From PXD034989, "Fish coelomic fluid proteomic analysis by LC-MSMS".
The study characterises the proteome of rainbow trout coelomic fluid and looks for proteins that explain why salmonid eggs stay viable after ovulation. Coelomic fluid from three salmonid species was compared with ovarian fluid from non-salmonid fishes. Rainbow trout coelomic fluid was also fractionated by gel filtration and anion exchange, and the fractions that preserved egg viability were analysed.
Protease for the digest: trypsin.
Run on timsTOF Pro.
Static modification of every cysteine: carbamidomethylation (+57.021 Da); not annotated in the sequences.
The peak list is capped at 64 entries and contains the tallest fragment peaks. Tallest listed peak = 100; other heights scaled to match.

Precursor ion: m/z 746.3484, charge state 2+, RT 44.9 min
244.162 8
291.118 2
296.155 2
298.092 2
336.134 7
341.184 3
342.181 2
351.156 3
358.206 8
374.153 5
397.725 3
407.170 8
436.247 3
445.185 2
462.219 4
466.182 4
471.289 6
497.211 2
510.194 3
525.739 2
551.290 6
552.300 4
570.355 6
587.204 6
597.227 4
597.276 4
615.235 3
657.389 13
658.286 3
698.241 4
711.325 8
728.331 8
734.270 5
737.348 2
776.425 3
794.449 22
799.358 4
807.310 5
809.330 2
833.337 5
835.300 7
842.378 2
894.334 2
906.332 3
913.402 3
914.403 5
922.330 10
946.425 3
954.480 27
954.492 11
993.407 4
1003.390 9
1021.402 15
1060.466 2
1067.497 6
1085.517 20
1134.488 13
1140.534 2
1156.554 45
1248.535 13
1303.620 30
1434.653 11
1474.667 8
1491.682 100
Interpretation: GMFAMCHSVINPK
Confidence: secure
PTMs: only the fixed ones
Formula: C64H102N18O17S3
Calculated mass: 1490.6832 Da
Share of listed intensity explained: 76%
Bonds covered: 11 of 12
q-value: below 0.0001
Neutral mass: 1490.682 Da
Order not shown by the fragments: P12-K13
Fragment assignments: y2 (244.162), y3 (358.206), y4 (471.289), y5 (570.355), y6 (657.389), y7 (794.449), y7++ (397.725), y8 (954.480), y9 (1085.517), y10 (1156.554), y11 (1303.620), y12 (1434.653), b3 (336.134), b4 (407.170), b6 (698.241), b7 (835.300), b8 (922.330), b9 (1021.402), b10 (1134.488), b11 (1248.535), y3-NH3 (341.184), y7-H2O (776.425), y9-H2O (1067.497), b9-H2O (1003.390), a7 (807.310), a8 (894.334), a9 (993.407), precursor-H2O++ (737.348), precursor (1491.682), int. CH (298.092)